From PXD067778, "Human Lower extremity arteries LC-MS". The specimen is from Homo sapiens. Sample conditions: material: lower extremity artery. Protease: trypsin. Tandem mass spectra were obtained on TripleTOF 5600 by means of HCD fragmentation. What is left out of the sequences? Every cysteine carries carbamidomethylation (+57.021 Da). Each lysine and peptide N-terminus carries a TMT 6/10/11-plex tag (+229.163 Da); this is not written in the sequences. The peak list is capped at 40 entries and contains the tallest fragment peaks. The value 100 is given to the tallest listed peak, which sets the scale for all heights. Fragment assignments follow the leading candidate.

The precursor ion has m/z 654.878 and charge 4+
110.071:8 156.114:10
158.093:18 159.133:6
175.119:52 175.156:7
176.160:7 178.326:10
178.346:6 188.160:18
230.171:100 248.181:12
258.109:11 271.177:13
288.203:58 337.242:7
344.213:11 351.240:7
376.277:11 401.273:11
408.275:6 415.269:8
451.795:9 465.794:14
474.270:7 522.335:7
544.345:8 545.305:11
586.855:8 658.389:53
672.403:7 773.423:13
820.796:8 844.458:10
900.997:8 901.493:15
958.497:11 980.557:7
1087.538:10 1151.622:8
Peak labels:
y1: 175.119
y2: 288.203
y4: 474.270
y5: 545.305
y6: 658.389
y7: 773.423
y8: 844.458
y9: 958.497
y10: 1087.538
b1: 344.213
b2(2+): 351.240
b3(2+): 415.269
b4(2+): 465.794
b5(2+): 522.335
b6(2+): 586.855
y1-NH3: 158.093
y2-NH3: 271.177
internal-AGE: 258.109
tag ion: 230.171
Candidates: {"NKQTLEKENADLAGELR": "99%"}
Chemical formula: C104[13C]12H197N28[15N]3O36
Calculated mass: 2615.4851 Da
Backbone bonds with an ion: 15 of 16
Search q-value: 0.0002
Source protein: Myosin-11 (MYH11, P35749)
Species: Homo sapiens
Measured neutral mass: 2615.483 Da
Stretches of unproven order: G14-E15